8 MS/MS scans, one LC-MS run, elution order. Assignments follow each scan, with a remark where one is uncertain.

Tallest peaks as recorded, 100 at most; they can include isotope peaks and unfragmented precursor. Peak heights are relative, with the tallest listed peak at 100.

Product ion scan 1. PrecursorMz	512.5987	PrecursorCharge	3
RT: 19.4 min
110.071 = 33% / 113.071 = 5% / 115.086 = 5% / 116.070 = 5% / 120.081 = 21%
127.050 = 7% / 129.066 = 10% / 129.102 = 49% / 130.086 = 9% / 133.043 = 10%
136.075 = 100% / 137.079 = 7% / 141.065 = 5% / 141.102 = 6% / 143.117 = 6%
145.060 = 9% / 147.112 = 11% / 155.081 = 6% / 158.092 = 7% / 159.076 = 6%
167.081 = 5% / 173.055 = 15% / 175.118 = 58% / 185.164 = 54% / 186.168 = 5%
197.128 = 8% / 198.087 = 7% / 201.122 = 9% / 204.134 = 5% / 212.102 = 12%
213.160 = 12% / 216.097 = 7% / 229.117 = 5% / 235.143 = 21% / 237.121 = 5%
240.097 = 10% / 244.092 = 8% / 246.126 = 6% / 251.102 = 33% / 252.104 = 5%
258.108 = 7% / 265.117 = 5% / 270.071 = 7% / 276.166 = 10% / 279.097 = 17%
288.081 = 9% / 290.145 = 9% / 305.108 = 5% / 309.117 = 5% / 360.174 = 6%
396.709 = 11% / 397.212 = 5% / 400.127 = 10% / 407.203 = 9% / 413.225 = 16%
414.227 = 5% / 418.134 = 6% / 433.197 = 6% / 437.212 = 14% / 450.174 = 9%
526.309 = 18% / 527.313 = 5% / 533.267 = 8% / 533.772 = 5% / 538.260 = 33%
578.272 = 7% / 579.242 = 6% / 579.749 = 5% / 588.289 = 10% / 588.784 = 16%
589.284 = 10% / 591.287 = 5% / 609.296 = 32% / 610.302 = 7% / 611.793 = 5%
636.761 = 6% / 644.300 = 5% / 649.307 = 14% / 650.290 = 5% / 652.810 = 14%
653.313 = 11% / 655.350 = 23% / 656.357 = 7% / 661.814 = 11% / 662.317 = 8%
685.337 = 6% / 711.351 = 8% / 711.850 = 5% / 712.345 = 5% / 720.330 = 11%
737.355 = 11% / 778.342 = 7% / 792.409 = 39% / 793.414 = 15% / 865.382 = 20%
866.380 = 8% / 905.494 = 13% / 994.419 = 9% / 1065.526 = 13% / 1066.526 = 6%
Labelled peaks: y1 = 175.118; y2 = 276.166; y3 = 413.225; y4 = 526.309; y5 = 655.350; y6 = 792.409; y6^2+ = 396.709; y7 = 905.494; y8 = 1065.526; y8^2+ = 533.267; y10^2+ = 661.814; y11^2+ = 711.351; b2 = 213.160; y1-NH3 = 158.092; y9-H2O^2+ = 588.289; y9-NH3^2+ = 588.784; y10-H2O^2+ = 652.810; a2 = 185.164; imm(H) = 110.071; imm(C(cam)) = 133.043; a2 iso1 = 186.168; y6^2+ iso1 = 397.212; y3 iso1 = 414.227; y4 iso1 = 527.313; y8^2+ iso1 = 533.772; y9-NH3^2+ iso1 = 589.284; y10-H2O^2+ iso1 = 653.313; y5 iso1 = 656.357; y10^2+ iso1 = 662.317; y11^2+ iso1 = 711.850; y6 iso1 = 793.414; y8 iso1 = 1066.526
Hits:
1. IVEQC[Carbamidomethyl]IHELHTR isolated at M+1 (0.99)
Elemental formula: C65H107N21O20S
Matched intensity: 38%
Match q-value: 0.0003
Protein's organism: Phaeodactylum tricornutum
Residues the ladder does not order: E3-Q4

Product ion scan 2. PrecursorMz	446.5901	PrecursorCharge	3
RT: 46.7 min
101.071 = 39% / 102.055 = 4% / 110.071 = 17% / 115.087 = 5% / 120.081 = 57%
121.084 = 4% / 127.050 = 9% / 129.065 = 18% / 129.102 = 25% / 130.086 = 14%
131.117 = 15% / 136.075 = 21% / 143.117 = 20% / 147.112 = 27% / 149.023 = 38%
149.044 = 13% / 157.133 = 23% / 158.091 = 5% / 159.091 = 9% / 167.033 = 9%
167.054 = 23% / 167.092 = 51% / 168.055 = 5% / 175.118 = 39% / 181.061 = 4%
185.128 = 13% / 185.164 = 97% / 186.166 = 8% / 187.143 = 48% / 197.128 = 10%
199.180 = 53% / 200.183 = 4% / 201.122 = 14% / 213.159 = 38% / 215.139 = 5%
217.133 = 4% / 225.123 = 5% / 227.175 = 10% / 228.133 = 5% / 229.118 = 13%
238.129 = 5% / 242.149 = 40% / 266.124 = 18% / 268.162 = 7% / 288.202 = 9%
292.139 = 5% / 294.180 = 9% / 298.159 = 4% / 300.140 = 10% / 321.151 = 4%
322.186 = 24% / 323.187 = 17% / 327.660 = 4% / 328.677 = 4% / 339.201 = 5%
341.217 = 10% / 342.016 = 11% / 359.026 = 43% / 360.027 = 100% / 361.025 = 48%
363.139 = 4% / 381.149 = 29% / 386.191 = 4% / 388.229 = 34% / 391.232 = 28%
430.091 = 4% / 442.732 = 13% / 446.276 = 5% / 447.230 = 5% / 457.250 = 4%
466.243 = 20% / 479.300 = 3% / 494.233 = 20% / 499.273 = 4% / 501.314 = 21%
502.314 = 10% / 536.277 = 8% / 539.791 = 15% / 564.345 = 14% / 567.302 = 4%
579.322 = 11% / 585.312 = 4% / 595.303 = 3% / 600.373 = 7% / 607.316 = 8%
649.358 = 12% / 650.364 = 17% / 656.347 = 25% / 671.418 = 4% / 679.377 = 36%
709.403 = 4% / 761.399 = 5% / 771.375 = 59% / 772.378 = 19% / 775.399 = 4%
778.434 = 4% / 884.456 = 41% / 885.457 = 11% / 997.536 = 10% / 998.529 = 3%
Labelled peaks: y1 = 147.112; y2 = 294.180; y3 = 391.232; y4 = 585.312; y5 = 656.347; y5^2+ = 328.677; y6 = 771.375; y6^2+ = 386.191; y7 = 884.456; y7^2+ = 442.732; y8 = 997.536; y8^2+ = 499.273; b2 = 129.065; b3 = 242.149; b4 = 341.217; y1-H2O = 129.102; y1-NH3 = 130.086; y4-H2O = 567.302; a2 = 101.071; int(DAH[Carbamidomethyl]) = 381.149; int(IDAH[Carbamidomethyl]) = 494.233; imm(H) = 110.071; imm(F) = 120.081; imm(F) iso1 = 121.084; y6 iso1 = 772.378; y7 iso1 = 885.457
Hits:
1. GAIVLIDAH[Carbamidomethyl]PFK (0.90)
Elemental formula: C63H100N16O16
Matched intensity: 31%
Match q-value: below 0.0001
Protein's organism: Phaeodactylum tricornutum
Residues the ladder does not order: G1-A2

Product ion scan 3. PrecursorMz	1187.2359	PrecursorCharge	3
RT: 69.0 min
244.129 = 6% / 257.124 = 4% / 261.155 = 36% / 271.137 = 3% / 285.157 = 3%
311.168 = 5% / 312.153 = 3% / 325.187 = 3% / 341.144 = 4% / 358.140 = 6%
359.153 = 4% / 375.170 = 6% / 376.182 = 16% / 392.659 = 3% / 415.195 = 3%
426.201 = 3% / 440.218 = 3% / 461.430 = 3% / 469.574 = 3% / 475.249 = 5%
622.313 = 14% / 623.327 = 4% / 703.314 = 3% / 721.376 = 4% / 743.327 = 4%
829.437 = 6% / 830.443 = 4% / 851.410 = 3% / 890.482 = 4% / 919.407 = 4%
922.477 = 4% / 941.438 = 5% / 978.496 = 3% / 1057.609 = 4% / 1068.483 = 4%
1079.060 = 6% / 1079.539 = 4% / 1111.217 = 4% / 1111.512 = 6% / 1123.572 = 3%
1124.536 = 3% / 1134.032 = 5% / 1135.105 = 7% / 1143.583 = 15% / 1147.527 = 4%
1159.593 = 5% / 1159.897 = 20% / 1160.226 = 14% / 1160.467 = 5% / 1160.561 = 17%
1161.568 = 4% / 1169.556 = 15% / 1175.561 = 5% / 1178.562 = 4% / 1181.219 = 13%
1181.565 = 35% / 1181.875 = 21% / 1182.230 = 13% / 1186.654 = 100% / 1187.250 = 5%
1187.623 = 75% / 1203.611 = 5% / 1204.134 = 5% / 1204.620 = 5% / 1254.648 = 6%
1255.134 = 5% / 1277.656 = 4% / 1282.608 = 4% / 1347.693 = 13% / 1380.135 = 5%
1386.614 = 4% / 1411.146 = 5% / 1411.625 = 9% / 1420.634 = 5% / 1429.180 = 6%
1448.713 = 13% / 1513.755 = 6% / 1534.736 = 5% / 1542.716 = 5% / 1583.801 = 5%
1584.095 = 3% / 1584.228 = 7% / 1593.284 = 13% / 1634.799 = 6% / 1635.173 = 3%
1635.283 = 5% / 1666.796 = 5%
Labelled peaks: y2 = 261.155; y3 = 376.182; y4 = 475.249; y5 = 622.313; y6 = 721.376; y18^2+ = 1079.060; y20^2+ = 1204.134; y21^2+ = 1254.648; y23^2+ = 1347.693; y25^2+ = 1448.713; y27^2+ = 1593.284; y28^2+ = 1666.796; y28^3+ = 1111.512; b3 = 375.170; y2-NH3 = 244.129; y3-NH3 = 359.153; b3-NH3 = 358.140; b24-H2O^2+ = 1411.146; b24-NH3^2+ = 1411.625; b27-NH3^2+ = 1584.228; p-H2O^3+ = 1181.219; p-NH3^3+ = 1181.565
Hits:
1. QVM[Oxidation]C[Carbamidomethyl]ESDSVTHLYTLVVRPDN[Deamidated]TFEVFVDNK (0.60)

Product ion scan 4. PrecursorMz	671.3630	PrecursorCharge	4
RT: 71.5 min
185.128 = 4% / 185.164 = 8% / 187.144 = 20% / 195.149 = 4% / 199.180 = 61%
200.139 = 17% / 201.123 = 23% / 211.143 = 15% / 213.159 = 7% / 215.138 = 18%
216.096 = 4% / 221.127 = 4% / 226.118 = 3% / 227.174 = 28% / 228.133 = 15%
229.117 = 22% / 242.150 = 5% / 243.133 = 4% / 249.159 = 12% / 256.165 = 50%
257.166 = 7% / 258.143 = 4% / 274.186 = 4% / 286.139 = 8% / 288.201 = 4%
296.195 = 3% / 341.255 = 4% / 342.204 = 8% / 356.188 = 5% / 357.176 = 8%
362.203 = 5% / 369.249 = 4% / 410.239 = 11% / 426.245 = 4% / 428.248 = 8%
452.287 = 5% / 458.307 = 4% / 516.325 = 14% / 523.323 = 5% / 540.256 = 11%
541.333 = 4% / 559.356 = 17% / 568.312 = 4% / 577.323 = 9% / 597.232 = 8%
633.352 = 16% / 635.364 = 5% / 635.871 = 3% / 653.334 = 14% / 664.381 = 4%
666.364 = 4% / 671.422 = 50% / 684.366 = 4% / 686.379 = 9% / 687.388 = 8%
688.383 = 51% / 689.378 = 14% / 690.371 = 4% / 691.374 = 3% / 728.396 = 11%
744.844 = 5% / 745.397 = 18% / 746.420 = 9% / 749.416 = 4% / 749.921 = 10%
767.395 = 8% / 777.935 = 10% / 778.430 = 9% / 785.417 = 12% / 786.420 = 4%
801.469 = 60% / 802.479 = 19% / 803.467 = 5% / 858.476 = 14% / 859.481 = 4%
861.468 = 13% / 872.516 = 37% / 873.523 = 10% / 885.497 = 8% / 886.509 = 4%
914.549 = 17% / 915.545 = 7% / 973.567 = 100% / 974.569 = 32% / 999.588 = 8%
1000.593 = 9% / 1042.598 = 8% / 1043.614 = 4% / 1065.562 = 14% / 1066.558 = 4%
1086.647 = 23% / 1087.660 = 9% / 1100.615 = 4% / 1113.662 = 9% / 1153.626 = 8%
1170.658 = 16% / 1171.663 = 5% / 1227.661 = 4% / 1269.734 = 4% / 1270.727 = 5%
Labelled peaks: y2 = 274.186; y4 = 516.325; y6 = 688.383; y7 = 801.469; y8 = 914.549; y9 = 1042.598; y10 = 1170.658; y11 = 1269.734; y11^2+ = 635.364; y12^2+ = 728.396; y13^2+ = 777.935; y16^3+ = 633.352; b2 = 227.174; b6 = 684.366; b7 = 785.417; b11 = 1227.661; y10-NH3 = 1153.626; y10-NH3^2+ = 577.323; b7-H2O = 767.395; a2 = 199.180; int(LGD) = 286.139; int(ILD) = 342.204; y11^2+ iso1 = 635.871; y13^2+ iso1 = 778.430; b7 iso1 = 786.420; y7 iso1 = 802.479; y8 iso1 = 915.545; y10 iso1 = 1171.663; y11 iso1 = 1270.727
Hits:
1. IILDDNTETIVE[Carbamidomethyl]VQQLLGDNKVR (0.75)

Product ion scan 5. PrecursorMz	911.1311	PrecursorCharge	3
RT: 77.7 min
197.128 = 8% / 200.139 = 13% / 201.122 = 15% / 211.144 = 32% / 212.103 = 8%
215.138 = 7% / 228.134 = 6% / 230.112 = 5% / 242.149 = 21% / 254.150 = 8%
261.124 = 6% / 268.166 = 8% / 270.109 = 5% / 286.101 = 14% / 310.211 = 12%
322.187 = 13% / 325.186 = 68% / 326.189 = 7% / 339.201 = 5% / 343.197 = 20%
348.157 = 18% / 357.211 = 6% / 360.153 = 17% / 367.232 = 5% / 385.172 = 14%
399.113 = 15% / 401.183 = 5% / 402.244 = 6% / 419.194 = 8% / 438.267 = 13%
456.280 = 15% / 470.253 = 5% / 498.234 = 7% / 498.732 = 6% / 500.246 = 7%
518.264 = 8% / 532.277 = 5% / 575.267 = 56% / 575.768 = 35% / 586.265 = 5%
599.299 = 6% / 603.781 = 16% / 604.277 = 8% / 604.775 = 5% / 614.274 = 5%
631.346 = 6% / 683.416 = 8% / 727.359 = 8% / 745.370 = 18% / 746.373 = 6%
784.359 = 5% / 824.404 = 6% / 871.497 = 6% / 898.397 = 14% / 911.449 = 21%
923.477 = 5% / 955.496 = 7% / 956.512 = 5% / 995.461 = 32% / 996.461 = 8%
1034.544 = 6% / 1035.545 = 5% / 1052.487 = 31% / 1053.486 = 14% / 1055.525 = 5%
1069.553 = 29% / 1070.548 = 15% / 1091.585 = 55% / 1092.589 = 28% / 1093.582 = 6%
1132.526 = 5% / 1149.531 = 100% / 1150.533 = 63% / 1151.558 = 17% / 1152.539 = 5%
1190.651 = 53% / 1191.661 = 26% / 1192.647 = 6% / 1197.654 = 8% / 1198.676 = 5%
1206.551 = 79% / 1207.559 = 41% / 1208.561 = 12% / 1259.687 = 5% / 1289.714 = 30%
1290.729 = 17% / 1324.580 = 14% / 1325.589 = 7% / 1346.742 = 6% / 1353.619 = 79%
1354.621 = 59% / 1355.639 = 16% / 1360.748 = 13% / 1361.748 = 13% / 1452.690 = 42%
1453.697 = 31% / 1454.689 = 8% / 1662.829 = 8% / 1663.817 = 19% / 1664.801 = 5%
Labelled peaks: y2 = 322.187; y5 = 784.359; y6 = 898.397; y7 = 995.461; y7^2+ = 498.234; y8 = 1052.487; y9 = 1149.531; y9^2+ = 575.267; y10 = 1206.551; y10^2+ = 603.781; y11 = 1353.619; y12 = 1452.690; y14 = 1662.829; b3 = 242.149; b4 = 343.197; b5 = 456.280; b8 = 745.370; b10 = 955.496; b11 = 1069.553; b4-H2O = 325.186; b5-H2O = 438.267; b8-H2O = 727.359; b9-H2O = 824.404; b14-H2O = 1360.748; int(TL-H2O) = 197.128; int(IN-CO) = 200.139; int(VT) = 201.122; int(PI) = 211.144; int(NP) = 212.103; int(TL) = 215.138; int(IN) = 228.134; int(PIV) = 310.211; b4-H2O iso1 = 326.189; y7^2+ iso1 = 498.732; y9^2+ iso1 = 575.768; y10^2+ iso1 = 604.277; y10^2+ iso2 = 604.775; b8 iso1 = 746.373; y7 iso1 = 996.461; y8 iso1 = 1053.486; b11 iso1 = 1070.548; y9 iso1 = 1150.533; y10 iso1 = 1207.559; y10 iso2 = 1208.561; y11 iso1 = 1354.621; b14-H2O iso1 = 1361.748; y12 iso1 = 1453.697; y12 iso2 = 1454.689
Hits:
1. AAVTLSSDPINPIVFGPGPNE[Carbamidomethyl]EFFR (0.40)
2. AAVTLSSDPINPIVFGPGPNEE[Carbamidomethyl]FFR (0.35)

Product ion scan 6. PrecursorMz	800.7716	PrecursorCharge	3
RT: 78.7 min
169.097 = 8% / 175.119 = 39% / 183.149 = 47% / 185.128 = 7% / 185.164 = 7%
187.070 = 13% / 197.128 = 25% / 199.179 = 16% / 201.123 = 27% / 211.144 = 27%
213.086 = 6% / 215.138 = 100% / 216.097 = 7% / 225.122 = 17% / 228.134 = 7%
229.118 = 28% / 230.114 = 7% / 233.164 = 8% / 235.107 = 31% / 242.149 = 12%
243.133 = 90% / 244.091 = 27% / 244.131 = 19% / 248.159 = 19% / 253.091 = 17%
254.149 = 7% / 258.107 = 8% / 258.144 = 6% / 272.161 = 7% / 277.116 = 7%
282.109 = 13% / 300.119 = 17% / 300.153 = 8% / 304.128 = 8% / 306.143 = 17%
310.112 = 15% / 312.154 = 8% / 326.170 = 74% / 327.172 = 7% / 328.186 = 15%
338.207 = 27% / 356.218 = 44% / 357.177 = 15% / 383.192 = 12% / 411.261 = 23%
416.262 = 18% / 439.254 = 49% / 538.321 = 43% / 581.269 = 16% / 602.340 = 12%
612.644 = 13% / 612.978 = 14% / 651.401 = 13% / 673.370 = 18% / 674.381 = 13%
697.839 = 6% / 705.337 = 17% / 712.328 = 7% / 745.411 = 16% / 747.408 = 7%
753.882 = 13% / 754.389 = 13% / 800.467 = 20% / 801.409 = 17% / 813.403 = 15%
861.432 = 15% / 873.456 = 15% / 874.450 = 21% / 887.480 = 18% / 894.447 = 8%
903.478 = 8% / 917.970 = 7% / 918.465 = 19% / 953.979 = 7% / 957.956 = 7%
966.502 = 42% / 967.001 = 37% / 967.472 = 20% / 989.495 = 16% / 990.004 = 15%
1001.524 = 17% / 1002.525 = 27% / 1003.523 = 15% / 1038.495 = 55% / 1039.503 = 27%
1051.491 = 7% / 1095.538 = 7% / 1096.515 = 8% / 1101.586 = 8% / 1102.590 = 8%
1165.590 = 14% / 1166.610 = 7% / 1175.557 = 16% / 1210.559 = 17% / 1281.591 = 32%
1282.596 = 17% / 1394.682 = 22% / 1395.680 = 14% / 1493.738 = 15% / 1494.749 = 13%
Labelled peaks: y2 = 248.159; y6 = 705.337; y9 = 1095.538; y10 = 1210.559; y11 = 1281.591; y12 = 1394.682; y12^2+ = 697.839; y13 = 1493.738; y15^2+ = 861.432; y16^2+ = 917.970; y17^2+ = 966.502; b2 = 243.133; b3 = 356.218; y4-H2O^2+ = 244.131; b2-H2O = 225.122; b3-H2O = 338.207; a2 = 215.138; int(IAD) = 300.153; int(PID) = 326.170; int(DIV) = 328.186; int(LPID) = 439.254; int(PIDIV) = 538.321; int(PID) iso1 = 327.172; y17^2+ iso1 = 967.001; y11 iso1 = 1282.596; y12 iso1 = 1395.680; y13 iso1 = 1494.749
Hits:
1. EILLPIDIVIADKFDAEAE[Carbamidomethyl]TK (0.35)
2. EILLPIDIVIADKFDAE[Carbamidomethyl]AETK (0.35)

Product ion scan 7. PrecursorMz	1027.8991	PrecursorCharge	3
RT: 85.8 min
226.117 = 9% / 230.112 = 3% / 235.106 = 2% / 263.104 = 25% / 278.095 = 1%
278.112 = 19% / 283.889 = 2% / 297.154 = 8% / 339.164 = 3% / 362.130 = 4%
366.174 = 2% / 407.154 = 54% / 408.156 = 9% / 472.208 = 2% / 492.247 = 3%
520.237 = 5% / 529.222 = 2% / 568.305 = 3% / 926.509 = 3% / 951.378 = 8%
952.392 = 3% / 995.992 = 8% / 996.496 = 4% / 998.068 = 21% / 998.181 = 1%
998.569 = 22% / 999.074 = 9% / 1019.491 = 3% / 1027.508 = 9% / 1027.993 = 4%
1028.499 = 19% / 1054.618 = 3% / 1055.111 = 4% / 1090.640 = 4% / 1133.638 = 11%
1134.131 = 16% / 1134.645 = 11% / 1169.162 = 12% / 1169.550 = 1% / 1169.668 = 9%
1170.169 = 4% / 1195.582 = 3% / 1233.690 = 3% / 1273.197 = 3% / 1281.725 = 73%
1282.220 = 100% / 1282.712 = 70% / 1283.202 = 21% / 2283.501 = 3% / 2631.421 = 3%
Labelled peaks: y19^2+ = 998.068; y20^2+ = 1054.618; y22^2+ = 1133.638; y23^2+ = 1169.162; y25^2+ = 1281.725; b2 = 278.112; b3 = 407.154; b4 = 520.237; y25-NH3^2+ = 1273.197; int(PQ) = 226.117; int(ASA) = 230.112; int(PQA) = 297.154; int(PQASAI) = 568.305; b3 iso1 = 408.156; y19^2+ iso1 = 998.569; y19^2+ iso2 = 999.074; y20^2+ iso1 = 1055.111; y22^2+ iso1 = 1134.131; y23^2+ iso1 = 1169.668; y23^2+ iso2 = 1170.169; y25^2+ iso1 = 1282.220; y25^2+ iso2 = 1282.712
Hits:
1. [Carbamidomethyl]-YGEIPQASAIPLEYLALLRPAAEGAAALR (0.35)

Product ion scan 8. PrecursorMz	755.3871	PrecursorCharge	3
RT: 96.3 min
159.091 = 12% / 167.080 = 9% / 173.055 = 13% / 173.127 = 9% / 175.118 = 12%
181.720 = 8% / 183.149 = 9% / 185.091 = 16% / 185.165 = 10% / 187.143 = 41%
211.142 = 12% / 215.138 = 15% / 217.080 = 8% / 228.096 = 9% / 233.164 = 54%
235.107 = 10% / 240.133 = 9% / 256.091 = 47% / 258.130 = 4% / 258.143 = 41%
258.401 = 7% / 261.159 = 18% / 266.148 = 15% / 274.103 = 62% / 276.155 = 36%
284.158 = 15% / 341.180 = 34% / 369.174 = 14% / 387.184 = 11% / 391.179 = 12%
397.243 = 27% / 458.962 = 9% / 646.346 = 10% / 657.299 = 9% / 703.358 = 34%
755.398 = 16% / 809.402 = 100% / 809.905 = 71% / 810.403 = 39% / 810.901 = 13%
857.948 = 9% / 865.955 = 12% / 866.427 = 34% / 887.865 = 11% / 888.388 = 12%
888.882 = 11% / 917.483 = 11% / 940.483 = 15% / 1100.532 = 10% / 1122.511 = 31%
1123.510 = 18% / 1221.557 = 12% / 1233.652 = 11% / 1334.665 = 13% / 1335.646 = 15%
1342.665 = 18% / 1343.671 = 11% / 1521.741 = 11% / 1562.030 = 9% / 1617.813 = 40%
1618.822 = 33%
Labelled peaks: nothing assigned
Hits: unidentified

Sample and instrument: The origin of the sample is Phaeodactylum tricornutum. Experimental condition: material: cells. Peptides were generated by digestion with trypsin. Measurements were performed with Q Exactive Plus as the instrument.